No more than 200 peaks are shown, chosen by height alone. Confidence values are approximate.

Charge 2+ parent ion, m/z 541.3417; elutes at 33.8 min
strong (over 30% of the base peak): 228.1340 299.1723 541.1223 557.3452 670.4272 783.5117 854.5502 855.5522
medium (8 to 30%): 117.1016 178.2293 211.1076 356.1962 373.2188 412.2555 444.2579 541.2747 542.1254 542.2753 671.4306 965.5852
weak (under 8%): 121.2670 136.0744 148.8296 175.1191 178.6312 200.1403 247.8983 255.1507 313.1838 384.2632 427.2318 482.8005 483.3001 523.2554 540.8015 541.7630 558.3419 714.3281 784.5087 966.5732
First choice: VQALILAPTR (near certain)
Elemental formula: C49H88N14O13
Calculated mass: 1080.6655 Da
Mass error: +3.1 ppm
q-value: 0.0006
Measured neutral mass: 1080.669 Da
Labelled peaks:
175.1191: y1 +R
373.2188: y3 +PT
444.2579: y4 +A
557.3452: y5 +L
670.4272: y6 +I
783.5117: y7 +L
854.5502: y8 +A
228.1340: b2 +VQ
299.1723: b3 +A
412.2555: b4 +L
356.1962: y3-17
427.2318: y4-17
965.5852: y9-17
482.8005: y9-18^2
211.1076: b2-17
200.1403: a2
384.2632: a4
483.3001: y9-18^2 M+1
671.4306: y6 M+1
784.5087: y7 M+1
855.5522: y8 M+1

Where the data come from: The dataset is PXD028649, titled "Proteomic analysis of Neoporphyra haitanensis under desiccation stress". Biological source: Pyropia haitanensis. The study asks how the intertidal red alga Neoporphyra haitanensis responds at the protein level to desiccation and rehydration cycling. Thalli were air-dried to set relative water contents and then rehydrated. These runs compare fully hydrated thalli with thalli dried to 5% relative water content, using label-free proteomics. Experimental condition: material: thalli; treatment: hydrated (control). Proteolytic enzyme: trypsin. The peptide ions were fragmented by HCD; the mass spectrometer was Orbitrap Fusion Lumos.